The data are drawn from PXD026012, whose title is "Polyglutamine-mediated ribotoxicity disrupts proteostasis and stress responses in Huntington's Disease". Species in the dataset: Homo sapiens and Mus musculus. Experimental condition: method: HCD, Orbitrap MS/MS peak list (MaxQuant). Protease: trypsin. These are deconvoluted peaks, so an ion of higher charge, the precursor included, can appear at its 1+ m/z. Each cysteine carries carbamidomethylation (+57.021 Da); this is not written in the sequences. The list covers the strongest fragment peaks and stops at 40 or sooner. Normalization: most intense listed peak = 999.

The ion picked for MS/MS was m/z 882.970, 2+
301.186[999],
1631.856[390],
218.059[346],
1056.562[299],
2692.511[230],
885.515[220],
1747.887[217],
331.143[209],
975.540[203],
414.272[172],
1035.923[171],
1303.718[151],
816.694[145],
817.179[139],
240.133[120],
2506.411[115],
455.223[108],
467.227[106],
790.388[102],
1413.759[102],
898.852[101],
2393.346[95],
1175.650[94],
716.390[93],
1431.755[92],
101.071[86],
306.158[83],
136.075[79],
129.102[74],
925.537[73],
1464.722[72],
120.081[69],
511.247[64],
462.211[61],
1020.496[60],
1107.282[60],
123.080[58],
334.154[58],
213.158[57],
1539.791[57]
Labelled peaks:
301.186: y_3 +PGK
414.272: y_4 +L
975.540: y_9
1175.650: y_10 +K(lac)
1303.718: y_11 +Q
1431.755: y_12 +Q
716.390: y_12^2
334.154: b_2 +WF
462.211: b_3 +Q
790.388: b_5 +QK(lac)
1464.722: b_11
129.102: y_1-18
1413.759: y_12-18
306.158: a_2
101.071: immonium Q
120.081: immonium F
136.075: immonium Y
Sequence: WFQQK(lac)YDGIILPGK
Confidence: tentative